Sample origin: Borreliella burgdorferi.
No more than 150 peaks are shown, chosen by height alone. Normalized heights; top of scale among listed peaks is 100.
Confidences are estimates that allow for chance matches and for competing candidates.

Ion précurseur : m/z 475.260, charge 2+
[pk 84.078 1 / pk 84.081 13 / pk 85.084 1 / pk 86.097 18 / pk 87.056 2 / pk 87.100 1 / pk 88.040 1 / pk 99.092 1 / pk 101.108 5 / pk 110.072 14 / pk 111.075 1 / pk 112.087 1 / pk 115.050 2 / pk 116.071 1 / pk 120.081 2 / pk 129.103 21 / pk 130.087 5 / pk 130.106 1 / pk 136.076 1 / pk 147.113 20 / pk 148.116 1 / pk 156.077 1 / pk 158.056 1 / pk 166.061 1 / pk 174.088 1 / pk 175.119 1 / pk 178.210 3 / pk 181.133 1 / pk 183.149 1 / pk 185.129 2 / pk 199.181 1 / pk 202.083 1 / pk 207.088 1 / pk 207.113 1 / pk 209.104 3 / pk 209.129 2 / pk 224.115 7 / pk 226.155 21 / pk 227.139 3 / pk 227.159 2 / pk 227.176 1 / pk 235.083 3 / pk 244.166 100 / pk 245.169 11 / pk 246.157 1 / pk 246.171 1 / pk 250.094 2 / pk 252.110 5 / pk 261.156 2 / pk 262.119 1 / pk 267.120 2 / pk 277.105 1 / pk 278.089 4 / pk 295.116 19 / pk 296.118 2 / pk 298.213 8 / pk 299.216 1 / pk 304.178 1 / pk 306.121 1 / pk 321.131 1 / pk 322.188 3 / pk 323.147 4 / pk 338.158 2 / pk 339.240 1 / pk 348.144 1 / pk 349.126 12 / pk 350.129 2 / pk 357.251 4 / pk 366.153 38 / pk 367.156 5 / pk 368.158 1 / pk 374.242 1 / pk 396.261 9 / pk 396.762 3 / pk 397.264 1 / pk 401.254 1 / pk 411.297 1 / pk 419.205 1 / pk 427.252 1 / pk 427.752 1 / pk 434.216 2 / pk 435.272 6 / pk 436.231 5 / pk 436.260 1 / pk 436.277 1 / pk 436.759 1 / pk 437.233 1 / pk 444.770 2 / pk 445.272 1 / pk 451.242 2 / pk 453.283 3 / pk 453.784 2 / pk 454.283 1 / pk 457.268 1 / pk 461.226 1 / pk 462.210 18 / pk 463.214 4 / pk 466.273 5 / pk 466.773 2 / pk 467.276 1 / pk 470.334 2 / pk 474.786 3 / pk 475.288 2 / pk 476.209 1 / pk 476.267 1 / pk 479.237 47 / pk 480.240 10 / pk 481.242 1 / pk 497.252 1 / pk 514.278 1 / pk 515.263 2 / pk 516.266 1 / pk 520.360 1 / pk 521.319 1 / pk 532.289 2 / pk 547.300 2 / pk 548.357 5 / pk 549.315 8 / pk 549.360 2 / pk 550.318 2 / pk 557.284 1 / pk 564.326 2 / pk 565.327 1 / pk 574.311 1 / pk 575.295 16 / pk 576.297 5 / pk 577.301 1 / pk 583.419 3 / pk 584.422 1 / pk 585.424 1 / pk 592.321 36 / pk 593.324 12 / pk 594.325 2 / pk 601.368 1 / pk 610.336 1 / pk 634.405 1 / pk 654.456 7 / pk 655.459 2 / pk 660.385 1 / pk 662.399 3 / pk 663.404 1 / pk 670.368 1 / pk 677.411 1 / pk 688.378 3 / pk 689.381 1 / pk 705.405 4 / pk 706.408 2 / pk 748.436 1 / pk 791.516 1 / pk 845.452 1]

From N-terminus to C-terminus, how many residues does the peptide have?
8 residues long.

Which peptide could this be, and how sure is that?
KM(ox)GEILDK (probable)

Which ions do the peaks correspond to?
84.081 [K-NH3 immonium], 85.084 [K-NH3 immonium 13C], 86.097 [L/I immonium], 87.100 [L/I immonium 13C], 88.040 [D immonium], 101.108 [a1], 129.103 [y1-H2O], 130.087 [y1-NH3], 130.106 [y1-H2O 13C], 147.113 [y1], 148.116 [y1 13C], 462.210 [b4], 463.214 [b4 13C], 557.284 [b5-H2O], 575.295 [b5], 576.297 [b5 13C], 577.301 [b5 13C2], 660.385 [a6], 670.368 [b6-H2O], 688.378 [b6], 689.381 [b6 13C]

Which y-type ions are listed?
y1.

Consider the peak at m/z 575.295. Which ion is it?
m/z 575.295 is assigned as b5, that is, the first 5 residues (KMGEI), charge 1+.